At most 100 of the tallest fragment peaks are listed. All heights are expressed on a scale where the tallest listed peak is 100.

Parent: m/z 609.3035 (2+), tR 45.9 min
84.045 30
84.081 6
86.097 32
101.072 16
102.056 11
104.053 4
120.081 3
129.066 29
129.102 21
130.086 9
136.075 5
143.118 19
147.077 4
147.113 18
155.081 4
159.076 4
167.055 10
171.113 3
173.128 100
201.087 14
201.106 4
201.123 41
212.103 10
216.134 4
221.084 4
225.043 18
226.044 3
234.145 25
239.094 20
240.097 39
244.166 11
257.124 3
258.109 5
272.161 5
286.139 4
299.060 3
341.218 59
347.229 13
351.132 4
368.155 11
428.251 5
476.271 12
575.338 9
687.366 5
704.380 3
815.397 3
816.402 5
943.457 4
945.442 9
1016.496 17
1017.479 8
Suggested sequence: EQQQEVELSK
ID confidence: 0.99
Modifications: none; Formula: C50H84N14O21; Explained intensity: 37%; Backbone bonds with an ion: 7 of 9; Precursor neutral mass: 1216.592 Da
Peak assignments:
y1	147.113
y2	234.145
y3	347.229
y4	476.271
y5	575.338
y6	704.380
b2	258.109
y1-H2O	129.102
y1-NH3	130.086
y2-H2O	216.134
b2-H2O	240.097
b3-H2O	368.155
a1	102.056
E-H2O immonium	84.045
K-NH3 immonium	84.081
L/I immonium	86.097
Q immonium	101.072

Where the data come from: Material from Glycine max was analysed. Sample details: material: leaf; setting: growth chamber, vermiculite; time: 28 days after planting. The peptides result from digestion with trypsin. Spectra were acquired on Q Exactive HF.